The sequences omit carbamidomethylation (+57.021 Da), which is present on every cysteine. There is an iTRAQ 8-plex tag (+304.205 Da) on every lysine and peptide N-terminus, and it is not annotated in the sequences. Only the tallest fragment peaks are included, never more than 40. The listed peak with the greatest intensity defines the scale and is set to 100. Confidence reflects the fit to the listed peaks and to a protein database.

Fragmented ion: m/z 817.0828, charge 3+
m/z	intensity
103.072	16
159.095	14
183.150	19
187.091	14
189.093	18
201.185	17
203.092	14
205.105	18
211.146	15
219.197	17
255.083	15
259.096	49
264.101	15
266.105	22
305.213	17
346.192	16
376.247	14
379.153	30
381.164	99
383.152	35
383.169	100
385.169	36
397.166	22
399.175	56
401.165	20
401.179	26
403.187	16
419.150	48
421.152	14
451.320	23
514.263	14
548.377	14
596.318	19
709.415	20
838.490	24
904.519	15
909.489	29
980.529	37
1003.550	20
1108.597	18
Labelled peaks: {"b1": 376.25, "b6": 904.52, "b7": 1003.55, "a3": 548.38, "intact tag": 305.21}
Call: AISEQAVVFLQSYANSIGFT (weak)

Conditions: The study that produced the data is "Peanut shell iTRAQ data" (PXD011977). The sample derives from Arachis hypogaea. Sample conditions: run type: fraction series; material: shell; extract: high-pH reversed-phase peptide fraction; itraq channels: mixed treatment conditions. Protease used: trypsin. Instrument: TripleTOF 5600.